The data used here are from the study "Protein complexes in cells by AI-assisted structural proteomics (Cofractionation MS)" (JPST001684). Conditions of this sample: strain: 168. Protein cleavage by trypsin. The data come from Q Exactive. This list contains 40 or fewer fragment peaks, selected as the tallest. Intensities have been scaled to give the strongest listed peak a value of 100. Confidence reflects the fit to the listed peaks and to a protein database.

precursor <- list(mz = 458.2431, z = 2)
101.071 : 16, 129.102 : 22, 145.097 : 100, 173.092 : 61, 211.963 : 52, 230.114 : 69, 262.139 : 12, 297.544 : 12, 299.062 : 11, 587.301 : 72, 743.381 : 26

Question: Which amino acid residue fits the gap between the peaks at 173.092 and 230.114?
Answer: Between the peaks lies a gap of 57.022, matching glycine (G), for which the residue mass is 57.021.

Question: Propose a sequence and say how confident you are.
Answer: TAGVPIDDK (confidence 99%)

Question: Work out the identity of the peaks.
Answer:
129.10	y1-H2O+
145.10	a2+
173.09	b2+
230.11	b3+
262.14	y2+
587.30	y5+
743.38	y7+